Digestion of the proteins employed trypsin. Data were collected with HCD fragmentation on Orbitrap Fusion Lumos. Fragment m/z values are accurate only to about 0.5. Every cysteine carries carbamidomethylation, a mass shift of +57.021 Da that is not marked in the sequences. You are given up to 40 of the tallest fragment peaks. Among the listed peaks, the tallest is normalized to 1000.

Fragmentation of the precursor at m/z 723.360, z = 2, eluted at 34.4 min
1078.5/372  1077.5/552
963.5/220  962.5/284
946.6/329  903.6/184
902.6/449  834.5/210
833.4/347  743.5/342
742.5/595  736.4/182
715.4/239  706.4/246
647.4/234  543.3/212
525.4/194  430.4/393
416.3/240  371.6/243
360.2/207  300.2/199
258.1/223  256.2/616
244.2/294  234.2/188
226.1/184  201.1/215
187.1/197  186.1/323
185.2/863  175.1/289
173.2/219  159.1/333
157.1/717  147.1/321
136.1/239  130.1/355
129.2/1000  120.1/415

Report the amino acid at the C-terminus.
It is lysine (K).

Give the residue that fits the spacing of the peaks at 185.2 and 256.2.
Taking the difference yields 71.0, in agreement with alanine (A), residue mass 71.0.

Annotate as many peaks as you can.
147.1 is y1 | 234.2 is y2 | 647.4 is y6 | 833.4 is y8 | 962.5 is y9 | 1077.5 is y10 | 185.2 is b2 | 256.2 is b3 | 129.2 is y1-H2O | 157.1 is a2 | 834.5 is y8 M+1 | 963.5 is y9 M+1 | 1078.5 is y10 M+1

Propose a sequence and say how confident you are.
ALAIDEGEGNLESK (prob. 99%)

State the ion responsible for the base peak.
m/z 129.2, ion y1-H2O, the last residue (K), charge 1+ after loss of water.

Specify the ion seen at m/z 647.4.
The m/z 647.4 peak is y6, meaning the last 6 residues (GNLESK), charge 1+.